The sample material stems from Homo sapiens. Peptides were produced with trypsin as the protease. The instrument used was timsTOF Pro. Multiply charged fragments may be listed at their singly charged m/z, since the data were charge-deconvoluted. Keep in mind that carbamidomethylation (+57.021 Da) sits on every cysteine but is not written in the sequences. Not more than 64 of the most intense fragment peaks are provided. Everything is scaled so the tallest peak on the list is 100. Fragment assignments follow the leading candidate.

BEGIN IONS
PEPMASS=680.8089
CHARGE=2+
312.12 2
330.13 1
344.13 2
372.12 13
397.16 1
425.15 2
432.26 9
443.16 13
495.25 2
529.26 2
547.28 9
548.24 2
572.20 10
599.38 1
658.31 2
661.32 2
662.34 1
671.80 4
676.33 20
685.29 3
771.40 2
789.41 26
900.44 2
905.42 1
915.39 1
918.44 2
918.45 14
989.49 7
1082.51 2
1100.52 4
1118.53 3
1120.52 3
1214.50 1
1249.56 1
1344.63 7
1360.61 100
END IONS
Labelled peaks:
* 432.26 = y3 +ERK
* 547.28 = y4 +D
* 676.33 = y5 +E
* 789.41 = y6 +L
* 918.45 = y7 +E
* 989.49 = y8 +A
* 495.25 = y8++
* 1118.53 = y9 +E
* 1249.56 = y10 +M
* 372.12 = b3 +[-18.0106]-EME
* 443.16 = b4 +A
* 572.20 = b5 +E
* 685.29 = b6 +L
* 1214.50 = b10
* 529.26 = y4-H2O
* 658.31 = y5-H2O
* 771.40 = y6-H2O
* 900.44 = y7-H2O
* 1100.52 = y9-H2O
* 425.15 = b4-H2O
* 344.13 = a3
* 671.80 = p-H2O++
* 1360.61 = p
Proposed sequence: [-18.0106]-EMEAELEDERK
Match probability: 0.90
PTMs: cyclisation to pyroglutamate on the N-terminus
Formula: C55H89N15O23S
Mass error: +4.1 ppm
Explained intensity: 90%
Cleavages seen: 9 of 10
Protein match: Myosin-9 (MYH9, P35579)
Residues: 1593-1603
Taxon: Homo sapiens
Measured neutral mass: 1359.603 Da
Stretches of unproven order: E9-R10